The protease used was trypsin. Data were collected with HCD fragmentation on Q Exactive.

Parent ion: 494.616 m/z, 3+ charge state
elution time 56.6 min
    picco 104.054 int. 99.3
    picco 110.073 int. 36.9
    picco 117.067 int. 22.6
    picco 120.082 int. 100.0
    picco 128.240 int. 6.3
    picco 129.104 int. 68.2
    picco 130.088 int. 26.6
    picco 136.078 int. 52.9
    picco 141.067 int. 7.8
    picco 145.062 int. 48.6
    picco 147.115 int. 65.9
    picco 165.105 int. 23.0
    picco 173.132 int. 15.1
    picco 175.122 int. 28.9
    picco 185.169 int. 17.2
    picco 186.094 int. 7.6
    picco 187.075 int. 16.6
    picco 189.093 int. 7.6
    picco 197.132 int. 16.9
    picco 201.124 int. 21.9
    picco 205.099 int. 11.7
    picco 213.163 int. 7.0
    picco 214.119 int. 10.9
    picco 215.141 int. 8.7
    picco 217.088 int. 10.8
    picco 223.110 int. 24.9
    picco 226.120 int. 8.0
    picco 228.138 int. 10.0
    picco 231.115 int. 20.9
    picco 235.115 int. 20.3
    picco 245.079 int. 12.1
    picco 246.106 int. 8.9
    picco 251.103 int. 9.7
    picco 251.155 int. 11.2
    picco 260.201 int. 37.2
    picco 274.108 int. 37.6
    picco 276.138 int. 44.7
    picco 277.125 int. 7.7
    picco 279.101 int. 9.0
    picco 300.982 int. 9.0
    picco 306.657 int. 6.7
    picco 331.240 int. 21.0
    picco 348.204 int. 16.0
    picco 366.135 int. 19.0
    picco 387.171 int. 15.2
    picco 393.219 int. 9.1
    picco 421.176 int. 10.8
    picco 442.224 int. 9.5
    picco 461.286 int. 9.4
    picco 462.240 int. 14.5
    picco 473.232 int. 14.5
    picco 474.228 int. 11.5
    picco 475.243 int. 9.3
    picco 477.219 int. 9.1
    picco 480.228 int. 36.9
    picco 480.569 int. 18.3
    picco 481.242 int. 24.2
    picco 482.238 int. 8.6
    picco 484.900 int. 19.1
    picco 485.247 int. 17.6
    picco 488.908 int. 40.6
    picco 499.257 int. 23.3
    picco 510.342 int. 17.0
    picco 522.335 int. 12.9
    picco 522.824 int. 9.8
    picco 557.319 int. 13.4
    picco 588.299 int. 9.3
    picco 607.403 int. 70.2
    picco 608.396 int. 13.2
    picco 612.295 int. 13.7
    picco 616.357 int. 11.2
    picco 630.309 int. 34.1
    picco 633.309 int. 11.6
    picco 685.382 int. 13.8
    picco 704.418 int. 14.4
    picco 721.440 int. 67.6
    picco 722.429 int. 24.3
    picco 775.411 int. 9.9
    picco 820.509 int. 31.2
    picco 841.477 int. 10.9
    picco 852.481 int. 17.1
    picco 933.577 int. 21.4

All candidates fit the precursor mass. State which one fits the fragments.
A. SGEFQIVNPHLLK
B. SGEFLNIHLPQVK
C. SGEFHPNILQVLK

A.

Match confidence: secure
Ions assigned: 147.12 (y(1)+); 260.20 (y(2)+); 510.34 (y(4)+); 607.40 (y(5)+); 721.44 (y(6)+); 820.51 (y(7)+); 933.58 (y(8)+); 145.06 (b(2)+); 274.11 (b(3)+); 421.18 (b(4)+); 129.10 (y(1)-H2O+); 130.09 (y(1)-NH3+); 704.42 (y(6)-NH3+); 522.82 (y(9)-NH3++); 117.07 (a(2)+); 246.11 (a(3)+); 348.20 (internal PHL); 110.07 (H immonium); 120.08 (F immonium)